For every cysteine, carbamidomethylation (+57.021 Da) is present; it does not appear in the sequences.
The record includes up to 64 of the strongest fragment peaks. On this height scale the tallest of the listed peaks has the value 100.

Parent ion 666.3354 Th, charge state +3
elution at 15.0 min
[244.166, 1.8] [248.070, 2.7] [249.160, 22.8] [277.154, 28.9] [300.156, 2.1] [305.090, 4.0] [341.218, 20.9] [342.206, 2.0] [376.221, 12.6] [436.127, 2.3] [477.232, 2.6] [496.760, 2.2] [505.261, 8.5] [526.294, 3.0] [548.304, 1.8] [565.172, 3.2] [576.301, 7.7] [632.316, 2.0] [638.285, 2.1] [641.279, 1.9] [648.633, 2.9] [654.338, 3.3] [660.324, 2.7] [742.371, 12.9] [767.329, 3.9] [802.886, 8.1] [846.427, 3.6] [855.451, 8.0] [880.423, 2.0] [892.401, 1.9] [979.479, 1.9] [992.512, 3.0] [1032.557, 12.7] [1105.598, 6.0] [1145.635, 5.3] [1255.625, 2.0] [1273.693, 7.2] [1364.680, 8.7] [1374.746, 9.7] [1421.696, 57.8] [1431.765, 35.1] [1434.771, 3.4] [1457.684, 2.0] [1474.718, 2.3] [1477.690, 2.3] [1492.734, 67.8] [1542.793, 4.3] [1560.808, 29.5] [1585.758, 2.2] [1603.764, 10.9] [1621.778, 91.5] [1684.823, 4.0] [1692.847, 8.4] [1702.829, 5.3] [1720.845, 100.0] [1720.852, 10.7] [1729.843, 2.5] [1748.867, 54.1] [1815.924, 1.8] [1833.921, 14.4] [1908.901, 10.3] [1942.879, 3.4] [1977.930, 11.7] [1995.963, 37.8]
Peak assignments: 244.17: y2, 341.22: y3, 526.29: y5, 742.37: y7, 855.45: y8, 992.51: y9, 496.76: y9²⁺, 1105.60: y10, 654.34: y12²⁺, 1364.68: y13, 1421.70: y14, 1492.73: y15, 1621.78: y16, 1720.85: y17, 1833.92: y18, 277.15: b2, 376.22: b3, 505.26: b4, 576.30: b5, 892.40: b9, 1255.63: b12, 1474.72: y15-H2O, 1603.76: y16-H2O, 802.89: y16-NH3²⁺, 1702.83: y17-H2O, 1815.92: y18-H2O, 249.16: a2, 548.30: a5, 660.32: precursor-H2O³⁺, 300.16: int VEA
Top candidate: YLVEAGGSDLHLSEGQPPK [0.99]
PTMs: none; Chemical formula: C88H137N23O30; Theoretical neutral mass: 1995.9902 Da; Matched intensity: 53%; Bonds covered: 14 of 18; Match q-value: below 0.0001; Protein match: Twitching motility protein (Amuc_0166, B2ULW6); Location: 10-28; Protein's organism: Akkermansia muciniphila; Precursor neutral mass: 1995.984 Da
Looks chimeric with: SCGMEGTQLPSTTAFRPR, charge 3, m/z 665.98; its peaks: 248.07: b2, 305.09: b3, 565.17: b5, 1032.56: y9, 1145.64: y10, 1273.69: y11, 1374.75: y12, 1431.77: y13, 1560.81: y14, 1748.87: y16, 1908.90: y17

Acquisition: The sample was obtained from Akkermansia muciniphila ATCC BAA-835. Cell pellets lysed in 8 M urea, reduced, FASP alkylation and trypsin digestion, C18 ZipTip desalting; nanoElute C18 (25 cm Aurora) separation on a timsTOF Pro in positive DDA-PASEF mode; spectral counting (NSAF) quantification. Recorded for this sample: strain: ATCC BAA-835; treatment: monoculture; medium: BHI base medium; material: cell pellet; time: 24 h. The enzyme used for digestion was trypsin. For these measurements the instrument was timsTOF Pro.